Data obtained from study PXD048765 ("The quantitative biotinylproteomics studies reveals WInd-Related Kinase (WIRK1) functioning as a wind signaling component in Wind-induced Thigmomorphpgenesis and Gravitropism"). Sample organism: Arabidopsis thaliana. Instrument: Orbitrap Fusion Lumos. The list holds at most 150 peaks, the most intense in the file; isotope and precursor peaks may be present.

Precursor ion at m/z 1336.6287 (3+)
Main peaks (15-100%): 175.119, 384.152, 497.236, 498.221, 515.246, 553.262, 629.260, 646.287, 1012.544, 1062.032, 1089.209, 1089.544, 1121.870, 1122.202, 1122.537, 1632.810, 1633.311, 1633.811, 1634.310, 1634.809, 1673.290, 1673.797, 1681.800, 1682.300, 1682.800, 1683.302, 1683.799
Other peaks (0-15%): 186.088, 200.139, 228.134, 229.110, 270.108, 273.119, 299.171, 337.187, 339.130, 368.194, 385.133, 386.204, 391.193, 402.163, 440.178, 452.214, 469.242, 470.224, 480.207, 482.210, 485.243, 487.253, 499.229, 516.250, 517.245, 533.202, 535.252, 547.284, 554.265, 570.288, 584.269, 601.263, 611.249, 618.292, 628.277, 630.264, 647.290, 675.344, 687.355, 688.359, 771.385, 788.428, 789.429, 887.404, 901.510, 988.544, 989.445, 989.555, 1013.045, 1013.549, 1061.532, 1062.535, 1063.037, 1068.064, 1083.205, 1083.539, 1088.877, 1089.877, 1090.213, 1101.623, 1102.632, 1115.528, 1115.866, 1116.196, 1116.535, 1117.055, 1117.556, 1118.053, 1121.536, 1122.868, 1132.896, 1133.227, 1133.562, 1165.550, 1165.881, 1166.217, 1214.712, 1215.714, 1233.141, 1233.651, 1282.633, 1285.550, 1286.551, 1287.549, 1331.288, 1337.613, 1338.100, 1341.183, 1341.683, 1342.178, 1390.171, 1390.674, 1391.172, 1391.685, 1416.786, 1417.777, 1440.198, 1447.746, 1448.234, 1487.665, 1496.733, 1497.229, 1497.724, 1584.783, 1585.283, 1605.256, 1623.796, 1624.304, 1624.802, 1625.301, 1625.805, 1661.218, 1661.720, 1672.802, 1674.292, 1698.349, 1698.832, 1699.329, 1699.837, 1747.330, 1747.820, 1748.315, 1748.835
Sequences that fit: {"ESANLMPGSENVSENAQQPTRS[Phospho]PSSDLLSILQGVTDR": "45%", "ESANLMPGSENVSENAQQPTRSPS[Phospho]SDLLSILQGVTDR": "35%", "ESANLMPGSENVSENAQQPTRSPSS[Phospho]DLLSILQGVTDR": "10%", "ESANLMPGSENVSENAQQPT[Phospho]RSPSSDLLSILQGVTDR": "5%"}
Species: Arabidopsis thaliana
Labelled peaks (best match):
1633.311: y31-98^2 isotope
1633.811: y31-98^2 2nd isotope
1682.300: y31^2 isotope
1682.800: y31^2 2nd isotope
1632.810: y31-98^2
1634.310: y31-98^2 3rd isotope
497.236: b5-18
1683.302: y31^2 3rd isotope
1681.800: y31^2
515.246: b5
646.287: b6
629.260: b6-17
1062.032: y19^2 isotope
1673.290: y31-17^2
498.221: b5-17
1012.544: y19-98^2
384.152: b4-18
175.119: y1
1673.797: y31-17^2 isotope
487.253: a5
1390.674: y25^2 isotope
628.277: b6-18
1013.045: y19-98^2 isotope
1061.532: y19^2
402.163: b4
988.544: y9
788.428: y7
1214.712: y11
1341.683: y25-98^2 isotope
1391.172: y25^2 2nd isotope
1674.292: y31-17^2 2nd isotope
1747.820: y32^2 isotope
1062.535: y19^2 2nd isotope
386.204: y7-17^2
516.250: b5 isotope
1390.171: y25^2
647.290: b6 isotope
547.284: y5
1341.183: y25-98^2
273.119: y2-17
299.171: internal-ANL
499.229: b5-17 isotope
1748.315: y32^2 2nd isotope
517.245: b5 2nd isotope
584.269: internal-PGSENV
391.193: y3
675.344: y6
1013.549: y19-98^2 2nd isotope
618.292: a6
630.264: b6-17 isotope
186.088: internal-AN
228.134: internal-NL
1672.802: y31-18^2
1342.178: y25-98^2 2nd isotope
989.555: y9 isotope
1215.714: y11 isotope
1117.556: y20-17^2 isotope
1101.623: y10
1448.234: y27-98^2 isotope
1233.651: y23-98^2 isotope
1747.330: y32^2
789.429: y7 isotope
1117.055: y20-17^2
1391.685: y25^2 3rd isotope
1447.746: y27-98^2
901.510: y8
1497.724: y27^2 2nd isotope
1118.053: y20-17^2 2nd isotope
1497.229: y27^2 isotope
1233.141: y23-98^2
385.133: b4-17
200.139: internal-NL-28
1102.632: y10 isotope
270.108: b3-18
1748.835: y32^2 3rd isotope
1063.037: y19^2 3rd isotope
1496.733: y27^2